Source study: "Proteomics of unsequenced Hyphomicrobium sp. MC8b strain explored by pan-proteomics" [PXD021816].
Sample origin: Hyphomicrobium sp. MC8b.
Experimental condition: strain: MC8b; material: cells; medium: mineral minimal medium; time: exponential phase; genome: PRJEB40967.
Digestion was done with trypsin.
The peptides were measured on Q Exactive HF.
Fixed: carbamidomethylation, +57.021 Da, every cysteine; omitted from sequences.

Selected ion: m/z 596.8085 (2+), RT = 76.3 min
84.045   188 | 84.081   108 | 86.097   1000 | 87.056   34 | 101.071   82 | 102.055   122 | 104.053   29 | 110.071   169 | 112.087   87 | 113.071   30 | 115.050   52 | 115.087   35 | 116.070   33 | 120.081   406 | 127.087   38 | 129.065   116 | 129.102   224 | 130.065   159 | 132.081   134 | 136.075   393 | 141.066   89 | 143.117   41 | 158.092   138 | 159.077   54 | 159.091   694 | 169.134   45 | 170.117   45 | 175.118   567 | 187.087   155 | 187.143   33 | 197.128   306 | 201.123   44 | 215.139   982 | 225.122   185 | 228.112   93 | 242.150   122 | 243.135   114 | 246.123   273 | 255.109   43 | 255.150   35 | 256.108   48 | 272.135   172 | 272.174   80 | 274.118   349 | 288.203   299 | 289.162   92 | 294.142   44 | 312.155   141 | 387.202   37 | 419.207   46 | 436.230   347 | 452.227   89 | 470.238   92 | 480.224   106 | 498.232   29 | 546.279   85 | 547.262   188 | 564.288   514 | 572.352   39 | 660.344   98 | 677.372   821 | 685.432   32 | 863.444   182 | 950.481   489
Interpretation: ELSWLQFNR - confident
Mods: none | Intensity explained: 73% | Bonds covered: 7 of 8 | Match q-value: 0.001 | Stretches of unproven order: E1-L2
Peaks accounted for: E-H2O immonium = 84.045, L/I immonium = 86.097, N immonium = 87.056, Q immonium = 101.071, a1 = 102.055, R-NH3 immonium = 112.087, F immonium = 120.081, y1-NH3 = 158.092, W immonium = 159.091, y1 = 175.118, internal LS = 201.123, a2 = 215.139, b2-H2O = 225.122, internal LQ = 242.150, b2 = 243.135, internal SW-CO = 246.123, internal SW-H2O = 256.108, y2-NH3 = 272.135, internal SW = 274.118, y2 = 289.162, b3-H2O = 312.155, internal LSW = 387.202, y3-NH3 = 419.207, y3 = 436.230, b4-H2O = 498.232, y4-H2O = 546.279, y4-NH3 = 547.262, y4 = 564.288, y5-NH3 = 660.344, y5 = 677.372, y6 = 863.444, y7 = 950.481